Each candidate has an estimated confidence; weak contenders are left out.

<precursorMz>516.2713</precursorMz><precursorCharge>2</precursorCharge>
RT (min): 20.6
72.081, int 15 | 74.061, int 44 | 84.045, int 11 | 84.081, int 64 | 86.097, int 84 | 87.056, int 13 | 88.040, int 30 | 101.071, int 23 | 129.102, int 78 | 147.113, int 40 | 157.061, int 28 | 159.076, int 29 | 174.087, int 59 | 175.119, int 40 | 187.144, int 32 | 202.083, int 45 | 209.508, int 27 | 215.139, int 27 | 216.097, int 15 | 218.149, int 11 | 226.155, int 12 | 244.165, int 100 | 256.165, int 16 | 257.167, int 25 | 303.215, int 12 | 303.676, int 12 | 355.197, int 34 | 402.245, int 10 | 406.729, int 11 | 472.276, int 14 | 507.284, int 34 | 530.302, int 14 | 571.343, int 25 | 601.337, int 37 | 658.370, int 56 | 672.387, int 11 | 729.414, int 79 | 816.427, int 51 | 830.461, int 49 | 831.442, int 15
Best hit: NSTGTVVEPK (prob. 99%)
Mods: none; Formula: C43H74N12O17; Monoisotopic mass: 1030.5295 Da; Precursor mass error: -1.4 ppm; Share of listed intensity explained: 53%; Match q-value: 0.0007; Measured neutral mass: 1030.528 Da; Residues the ladder does not order: N1-S2, V7-E8
Peak annotations:
72.08 → immonium V
74.06 → immonium T
84.05 → immonium E-18
84.08 → immonium K-17
87.06 → a1
129.10 → y1-18
147.11 → y1
174.09 → a2
202.08 → b2
226.16 → y2-18
244.17 → y2
355.20 → y3-18
406.73 → y8-18(2+)
472.28 → y4
571.34 → y5
672.39 → y6
729.41 → y7
830.46 → y8

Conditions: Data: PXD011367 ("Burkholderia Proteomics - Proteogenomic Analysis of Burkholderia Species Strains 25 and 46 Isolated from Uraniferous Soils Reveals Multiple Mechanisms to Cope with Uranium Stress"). The biological material was derived from Burkholderia sp. H5.7(2011). Experimental condition: strain: SRS-46; genome: SAMN08567954; material: cells; treatment: uranyl nitrate; dose: 1000 µM uranium; time: 1 day; medium: 4 M medium with 0.04% yeast extract. Proteolysis was carried out with trypsin. Run on Q Exactive.